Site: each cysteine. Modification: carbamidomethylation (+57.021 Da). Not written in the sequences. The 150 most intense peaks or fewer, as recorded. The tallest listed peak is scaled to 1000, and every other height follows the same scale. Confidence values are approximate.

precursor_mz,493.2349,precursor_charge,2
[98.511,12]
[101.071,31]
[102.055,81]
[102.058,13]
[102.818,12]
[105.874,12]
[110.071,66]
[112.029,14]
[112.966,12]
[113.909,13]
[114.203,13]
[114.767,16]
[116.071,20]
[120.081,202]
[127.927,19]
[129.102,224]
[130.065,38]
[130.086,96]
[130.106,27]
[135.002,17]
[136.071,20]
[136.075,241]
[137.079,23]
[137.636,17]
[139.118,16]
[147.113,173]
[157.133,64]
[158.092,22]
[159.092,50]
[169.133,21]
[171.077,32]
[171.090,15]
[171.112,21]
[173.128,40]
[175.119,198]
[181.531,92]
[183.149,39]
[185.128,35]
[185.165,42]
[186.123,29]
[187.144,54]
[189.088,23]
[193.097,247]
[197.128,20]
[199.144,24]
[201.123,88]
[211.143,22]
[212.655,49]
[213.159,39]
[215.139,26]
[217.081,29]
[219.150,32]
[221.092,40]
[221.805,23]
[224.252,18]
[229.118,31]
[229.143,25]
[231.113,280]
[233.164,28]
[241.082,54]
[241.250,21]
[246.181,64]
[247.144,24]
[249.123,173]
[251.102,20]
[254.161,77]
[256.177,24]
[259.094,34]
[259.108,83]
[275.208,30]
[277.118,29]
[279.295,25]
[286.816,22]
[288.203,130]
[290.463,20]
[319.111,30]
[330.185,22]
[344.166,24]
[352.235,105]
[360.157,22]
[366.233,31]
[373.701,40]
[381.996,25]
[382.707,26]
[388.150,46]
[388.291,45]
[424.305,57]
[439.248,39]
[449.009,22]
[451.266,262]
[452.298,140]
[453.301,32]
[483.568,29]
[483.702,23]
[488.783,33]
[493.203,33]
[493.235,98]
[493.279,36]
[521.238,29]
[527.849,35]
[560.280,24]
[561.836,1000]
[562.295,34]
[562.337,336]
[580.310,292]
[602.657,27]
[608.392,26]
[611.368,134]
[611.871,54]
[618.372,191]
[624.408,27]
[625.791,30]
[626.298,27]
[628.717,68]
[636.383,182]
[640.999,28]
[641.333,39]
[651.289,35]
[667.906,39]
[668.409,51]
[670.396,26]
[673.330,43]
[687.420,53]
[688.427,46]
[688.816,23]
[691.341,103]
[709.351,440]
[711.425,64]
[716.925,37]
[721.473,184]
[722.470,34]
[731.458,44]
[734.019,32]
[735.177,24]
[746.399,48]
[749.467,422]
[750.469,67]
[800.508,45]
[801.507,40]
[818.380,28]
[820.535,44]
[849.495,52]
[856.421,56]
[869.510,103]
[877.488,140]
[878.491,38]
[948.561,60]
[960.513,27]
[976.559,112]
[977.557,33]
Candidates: {"EFEEYIR": 0.99}
Modified residues: none; Bond coverage: 6 of 6; Taxon: Homo sapiens; Measured neutral mass: 984.455 Da
Peaks accounted for:
| m/z | ion |
|---|---|
| 102.055 | a1 |
| 120.081 | F immonium |
| 136.075 | Y immonium |
| 137.079 | Y immonium 13C |
| 158.092 | y1-NH3 |
| 175.119 | y1 |
| 249.123 | a2 |
| 259.108 | b2-H2O |
| 277.118 | b2 |
| 288.203 | y2 |
| 388.150 | b3-H2O |
| 451.266 | y3 |
| 493.235 | parent^2 |
| 562.295 | y4-H2O |
| 580.310 | y4 |
| 691.341 | y5-H2O |
| 709.351 | y5 |
| 856.421 | y6 |

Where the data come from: Organism(s): Homo sapiens. Recorded for this sample: strain: JVM2; material: nuclear protein extract; genotype: BioID2 only (control); treatment: doxycycline 0.1 ug/mL and biotin 50 uM; time: 24 h; extract: streptavidin pull-down of biotinylated proteins. Enzymatic digestion was performed using trypsin. Instrument used: Orbitrap Fusion Lumos. Fragmentation used: HCD.